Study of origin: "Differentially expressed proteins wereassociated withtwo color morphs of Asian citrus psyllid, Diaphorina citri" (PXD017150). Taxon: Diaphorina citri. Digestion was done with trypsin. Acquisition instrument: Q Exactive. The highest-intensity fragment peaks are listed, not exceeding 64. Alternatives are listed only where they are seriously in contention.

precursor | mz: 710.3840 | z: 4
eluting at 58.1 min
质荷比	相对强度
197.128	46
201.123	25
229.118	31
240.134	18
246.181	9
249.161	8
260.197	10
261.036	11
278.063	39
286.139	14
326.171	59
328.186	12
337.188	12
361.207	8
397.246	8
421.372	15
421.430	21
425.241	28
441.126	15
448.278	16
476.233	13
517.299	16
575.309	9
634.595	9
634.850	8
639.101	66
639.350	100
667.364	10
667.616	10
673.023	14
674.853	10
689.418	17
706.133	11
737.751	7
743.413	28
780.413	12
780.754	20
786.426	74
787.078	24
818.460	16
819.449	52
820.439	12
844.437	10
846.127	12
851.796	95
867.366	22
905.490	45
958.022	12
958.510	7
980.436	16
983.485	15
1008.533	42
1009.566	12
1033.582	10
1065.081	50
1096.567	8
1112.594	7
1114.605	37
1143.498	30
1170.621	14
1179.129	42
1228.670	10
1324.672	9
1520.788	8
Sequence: GDLPVEVITARPLEEADKSELQSTLK
Confidence: almost certain, 99%
Mods: none | Elemental formula: C123H208N32O44 | Calculated mass: 2837.5022 Da | Precursor mass error: +1.6 ppm | Explained intensity: 69% | Measured neutral mass: 2837.507 Da | Order not fixed by the main ion series: G1-L3, A10-R11, P12-E14, E15-D17, L21-Q22, S23-T24, L25-K26
Explained peaks:
int. PV 197.128
int. DL-28 201.123
int. DL 229.118
y2 260.197
b3 286.139
int. DLP 326.171
int. VEV 328.186
int. DLPV 425.241
y4 448.278
y9^2+ 517.299
y23^4+ 639.101
y23^4+ isotope 639.350
y12^2+ 674.853
y6 689.418
parent-17^4+ 706.133
y20^3+ 743.413
y21^3+ 786.426
y7 818.460
y22^3+ 819.449
y15^2+ 844.437
y23^3+ 851.796
y8 905.490
y17^2+ 958.022
b18-18^2+ 958.510
y18^2+ 1008.533
y9 1033.582
y19^2+ 1065.081
y20^2+ 1114.605
y21-17^2+ 1170.621
y21^2+ 1179.129
y22^2+ 1228.670